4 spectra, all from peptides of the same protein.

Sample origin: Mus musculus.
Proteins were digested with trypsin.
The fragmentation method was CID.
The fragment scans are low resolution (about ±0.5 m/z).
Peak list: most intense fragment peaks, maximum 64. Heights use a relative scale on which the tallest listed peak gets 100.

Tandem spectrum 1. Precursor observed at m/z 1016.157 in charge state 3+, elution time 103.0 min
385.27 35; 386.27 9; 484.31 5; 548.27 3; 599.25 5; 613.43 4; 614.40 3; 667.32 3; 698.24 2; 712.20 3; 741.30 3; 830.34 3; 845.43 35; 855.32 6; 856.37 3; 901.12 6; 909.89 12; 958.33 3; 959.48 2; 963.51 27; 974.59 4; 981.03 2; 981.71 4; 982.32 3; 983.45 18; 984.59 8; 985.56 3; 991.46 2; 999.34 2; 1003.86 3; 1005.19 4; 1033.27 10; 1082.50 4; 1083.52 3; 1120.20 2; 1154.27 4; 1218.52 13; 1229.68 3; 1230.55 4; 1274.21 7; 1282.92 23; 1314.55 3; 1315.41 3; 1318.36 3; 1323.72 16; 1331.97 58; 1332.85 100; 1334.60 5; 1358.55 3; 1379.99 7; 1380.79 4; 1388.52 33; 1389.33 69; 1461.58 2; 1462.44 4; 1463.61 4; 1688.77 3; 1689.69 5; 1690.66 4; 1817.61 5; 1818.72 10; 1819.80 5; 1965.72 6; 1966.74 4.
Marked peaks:
mz,ion
385.27,y3
386.27,y3 iso1
484.31,y4
548.27,b3
613.43,y5
741.30,y6
830.34,b6
855.32,y7
856.37,y7 iso1
909.89,b14^2+
983.45,y8
984.59,y8 iso1
1082.50,y9
1083.52,y9 iso1
1229.68,y10
1314.55,b10-H2O
1331.97,b21^2+
1332.85,b10
1358.55,y11
1388.52,b22^2+
1461.58,b11
1688.77,b13
1817.61,b14
Candidate: (+229.16)-C(+57.02)ASGPQC(+57.02)ENVENLEFVQNQEVLPR
Confidence: confident, 99%

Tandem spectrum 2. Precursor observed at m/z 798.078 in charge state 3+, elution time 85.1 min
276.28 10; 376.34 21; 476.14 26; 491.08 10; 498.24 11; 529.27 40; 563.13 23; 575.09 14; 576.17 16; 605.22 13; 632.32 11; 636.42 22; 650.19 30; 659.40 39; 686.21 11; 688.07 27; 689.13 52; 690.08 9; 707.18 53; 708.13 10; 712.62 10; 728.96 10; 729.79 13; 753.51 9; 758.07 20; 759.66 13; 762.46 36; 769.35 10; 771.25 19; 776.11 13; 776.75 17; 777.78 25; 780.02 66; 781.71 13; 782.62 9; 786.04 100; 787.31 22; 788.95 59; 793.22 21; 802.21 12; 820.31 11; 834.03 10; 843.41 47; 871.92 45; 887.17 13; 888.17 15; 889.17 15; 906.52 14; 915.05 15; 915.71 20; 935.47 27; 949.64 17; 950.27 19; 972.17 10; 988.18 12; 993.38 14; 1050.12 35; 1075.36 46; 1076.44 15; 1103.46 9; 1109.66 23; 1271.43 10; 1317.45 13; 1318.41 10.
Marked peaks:
mz,ion
476.14,y4
563.13,y5
636.42,b10^2+
650.19,y6
659.40,y12^2+
707.18,y7
708.13,y7 iso1
753.51,y14^2+
777.78,b12-H2O^2+
820.31,y8
843.41,b13^2+
871.92,b14^2+
887.17,b6
906.52,b15-H2O^2+
935.47,y9
993.38,b17-H2O^2+
1050.12,b18-H2O^2+
1075.36,b8
1076.44,b8 iso1
1109.66,b19^2+
1271.43,b10
1317.45,y12
1318.41,y12 iso1
Candidate: (+229.16)-TAQDLETSPVWDLGSSSLTR
Confidence: confident, 99%

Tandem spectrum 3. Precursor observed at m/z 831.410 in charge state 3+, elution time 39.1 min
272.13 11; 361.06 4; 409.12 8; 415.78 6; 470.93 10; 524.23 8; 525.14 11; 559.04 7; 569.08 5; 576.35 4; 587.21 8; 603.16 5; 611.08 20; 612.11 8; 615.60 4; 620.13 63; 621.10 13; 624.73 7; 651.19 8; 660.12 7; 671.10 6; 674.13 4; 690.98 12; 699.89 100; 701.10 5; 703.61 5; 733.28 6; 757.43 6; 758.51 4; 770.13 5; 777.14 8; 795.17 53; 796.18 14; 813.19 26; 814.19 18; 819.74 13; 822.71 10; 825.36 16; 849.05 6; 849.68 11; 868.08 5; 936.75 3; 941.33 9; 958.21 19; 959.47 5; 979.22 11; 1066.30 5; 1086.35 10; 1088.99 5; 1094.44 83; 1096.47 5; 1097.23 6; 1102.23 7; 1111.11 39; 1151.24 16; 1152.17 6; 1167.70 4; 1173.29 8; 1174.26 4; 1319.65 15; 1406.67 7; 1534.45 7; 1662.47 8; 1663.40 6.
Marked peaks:
mz,ion
272.13,y2
361.06,b1
409.12,y3
524.23,b2
587.21,y10^2+
603.16,y5-NH3
611.08,b3
612.11,b3 iso1
615.60,b10-H2O^2+
620.13,y5
621.10,y5 iso1
624.73,b10^2+
660.12,b11^2+
671.10,y12^2+
699.89,y13^2+
703.61,b12^2+
733.28,y6
757.43,y14^2+
777.14,b5-H2O
795.17,b5
796.18,b5 iso1
813.19,y7-NH3
822.71,b14-H2O^2+
825.36,precursor-H2O^3+
849.68,y16^2+
936.75,b16^2+
941.33,y18^2+ or y8-NH3
958.21,y8
979.22,b7
1086.35,y9
1094.44,b8
1111.11,b19^2+
1151.24,b9
1152.17,b9 iso1
1173.29,y10
1174.26,y10 iso1
1319.65,b11
1534.45,b13
1662.47,b14
1663.40,b14 iso1
Candidate: (+229.16)-MYSPSPSDGPASQQPLPNHPR
Confidence: confident, 99%

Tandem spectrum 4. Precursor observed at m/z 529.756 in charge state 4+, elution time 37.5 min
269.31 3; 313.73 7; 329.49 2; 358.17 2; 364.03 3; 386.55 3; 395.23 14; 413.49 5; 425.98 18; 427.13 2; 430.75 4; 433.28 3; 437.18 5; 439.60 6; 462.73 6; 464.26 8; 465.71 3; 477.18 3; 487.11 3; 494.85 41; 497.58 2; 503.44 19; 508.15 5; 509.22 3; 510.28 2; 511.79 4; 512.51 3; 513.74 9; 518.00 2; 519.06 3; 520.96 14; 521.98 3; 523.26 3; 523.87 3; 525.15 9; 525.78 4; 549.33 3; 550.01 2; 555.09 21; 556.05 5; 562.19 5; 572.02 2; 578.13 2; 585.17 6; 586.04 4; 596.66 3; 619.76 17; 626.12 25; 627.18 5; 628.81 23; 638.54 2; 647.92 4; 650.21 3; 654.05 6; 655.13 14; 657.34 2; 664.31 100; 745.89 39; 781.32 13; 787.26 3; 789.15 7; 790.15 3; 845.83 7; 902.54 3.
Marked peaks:
mz,ion
395.23,y6^2+
425.98,y3
427.13,y3 iso1
525.15,precursor-H2O^4+
555.09,y4
556.05,y4 iso1
596.66,y11^2+
619.76,b9-H2O^2+
626.12,y5
627.18,y5 iso1
628.81,b9^2+
655.13,b10-H2O^2+
664.31,b10^2+
745.89,b11^2+
781.32,b12^2+ or a4
789.15,y6
790.15,y6 iso1
Candidate: (+229.16)-YRPYDSSASAYAENHR
Confidence: confident, 99%

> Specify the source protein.
Protein transport protein Sec16A (Sec16a, E9QAT4).